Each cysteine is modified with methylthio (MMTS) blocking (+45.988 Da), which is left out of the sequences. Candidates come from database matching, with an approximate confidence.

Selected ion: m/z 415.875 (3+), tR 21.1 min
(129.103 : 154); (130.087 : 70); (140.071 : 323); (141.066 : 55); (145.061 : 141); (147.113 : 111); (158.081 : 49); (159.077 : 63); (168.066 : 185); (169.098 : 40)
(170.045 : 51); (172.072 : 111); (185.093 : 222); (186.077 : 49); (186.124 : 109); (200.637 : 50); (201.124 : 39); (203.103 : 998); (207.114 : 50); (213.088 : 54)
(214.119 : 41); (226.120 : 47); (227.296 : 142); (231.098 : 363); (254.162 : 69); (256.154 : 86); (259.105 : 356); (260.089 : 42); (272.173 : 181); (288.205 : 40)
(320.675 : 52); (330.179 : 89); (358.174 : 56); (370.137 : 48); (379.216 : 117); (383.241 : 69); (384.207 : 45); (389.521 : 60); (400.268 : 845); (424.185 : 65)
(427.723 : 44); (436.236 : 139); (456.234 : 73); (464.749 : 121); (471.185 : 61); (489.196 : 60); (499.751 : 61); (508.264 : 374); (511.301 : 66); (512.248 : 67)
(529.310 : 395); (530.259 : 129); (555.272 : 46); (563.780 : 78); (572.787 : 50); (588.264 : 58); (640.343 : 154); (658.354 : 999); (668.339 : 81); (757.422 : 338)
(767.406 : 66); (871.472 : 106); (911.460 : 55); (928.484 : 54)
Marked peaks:
147.113 → y_1+ +K
400.268 → y_3+ +PR
200.637 → y_3++
529.310 → y_4+ +E
658.354 → y_5+ +E
757.422 → y_6+ +V
379.216 → y_6++
871.472 → y_7+ +N
436.236 → y_7++
928.484 → y_8+ +G
464.749 → y_8++
508.264 → y_9++ +S
572.787 → y_10++ +E
231.098 → b_2+ +TE
489.196 → b_5+ +SGN
588.264 → b_6+ +V
129.103 → y_1-H2O+
130.087 → y_1-NH3+
383.241 → y_3-NH3+
511.301 → y_4-H2O+
256.154 → y_4-H2O++
640.343 → y_5-H2O+
320.675 → y_5-H2O++
427.723 → y_7-NH3++
911.460 → y_8-NH3+
456.234 → y_8-NH3++
499.751 → y_9-NH3++
563.780 → y_10-H2O++
213.088 → b_2-H2O+
471.185 → b_5-H2O+
203.103 → a_2+
145.061 → int(SG)
172.072 → int(GN)
186.124 → int(NV-CO)
214.119 → int(NV)
254.162 → int(PR)
259.105 → int(SGN)
358.174 → int(SGNV)
512.248 → int(EEPR)
Candidate: TESGNVEEPRK
Match confidence: 0.99
PTMs: none
Formula: C50H84N16O21
Calculated monoisotopic mass: 1244.5997 Da
Explained intensity: 77%
Bonds covered: 9 of 10

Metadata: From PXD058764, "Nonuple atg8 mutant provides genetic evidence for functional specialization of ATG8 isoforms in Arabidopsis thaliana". This sample is of Arabidopsis thaliana origin. Experimental condition: strain: Col-0; material: seedlings, 7-day-old; extract: streptavidin pull-down of biotinylated proteins, on-bead trypsin digest. enzyme=trypsin. Instrument: Orbitrap Exploris 480; fragmentation: HCD.